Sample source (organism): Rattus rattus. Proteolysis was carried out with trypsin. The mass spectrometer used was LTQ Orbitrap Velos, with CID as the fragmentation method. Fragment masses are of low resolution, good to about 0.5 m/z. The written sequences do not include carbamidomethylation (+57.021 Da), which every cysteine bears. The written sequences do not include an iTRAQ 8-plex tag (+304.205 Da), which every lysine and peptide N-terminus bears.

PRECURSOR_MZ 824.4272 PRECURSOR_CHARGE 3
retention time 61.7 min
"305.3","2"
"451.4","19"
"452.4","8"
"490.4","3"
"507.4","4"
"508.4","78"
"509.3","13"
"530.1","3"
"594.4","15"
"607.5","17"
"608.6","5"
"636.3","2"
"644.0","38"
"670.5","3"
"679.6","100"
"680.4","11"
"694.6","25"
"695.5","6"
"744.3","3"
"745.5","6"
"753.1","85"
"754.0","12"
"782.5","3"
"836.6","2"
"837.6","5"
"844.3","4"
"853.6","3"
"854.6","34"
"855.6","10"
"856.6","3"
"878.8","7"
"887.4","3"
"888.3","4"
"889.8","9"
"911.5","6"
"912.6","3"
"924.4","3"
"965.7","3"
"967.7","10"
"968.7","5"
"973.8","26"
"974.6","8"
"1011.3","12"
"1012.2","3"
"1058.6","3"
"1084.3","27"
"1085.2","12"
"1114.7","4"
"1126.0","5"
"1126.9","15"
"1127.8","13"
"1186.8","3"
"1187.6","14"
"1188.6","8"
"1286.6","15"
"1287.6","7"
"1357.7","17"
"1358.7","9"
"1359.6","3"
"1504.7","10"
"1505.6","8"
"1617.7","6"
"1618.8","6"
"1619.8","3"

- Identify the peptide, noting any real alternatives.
  FSDQEFEVAFLCSVGK 0.99

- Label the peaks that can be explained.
  y1+	451.4
y2+	508.4
y3+	607.5
y4+	694.6
y5+	854.6
y6+	967.7
y7+	1114.7
b1+	452.4
b4+	782.5
b5+	911.5
b6+	1058.6
b7+	1187.6
b7++	594.4
b8+	1286.6
b8++	644.0
b9+	1357.7
b9++	679.6
b10+	1504.7
b10++	753.1
b11+	1617.7
b12++	889.8
b15++	1011.3
y2-H2O+	490.4
b3-H2O+	636.3
b9-H2O++	670.5
b14-H2O++	973.8
y2+ isotope	509.3
y3+ isotope	608.6
y4+ isotope	695.5
y5+ isotope	855.6
b5+ isotope	912.6
y6+ isotope	968.7
b7+ isotope	1188.6
b8+ isotope	1287.6
b9+ isotope	1358.7
b10+ isotope	1505.6
b11+ isotope	1618.8

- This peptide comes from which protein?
  GDP-Man:Man(3)GlcNAc(2)-PP-Dol alpha-1,2-mannosyltransferase (Alg11, A6IW88, Rattus norvegicus), residues 474 to 489.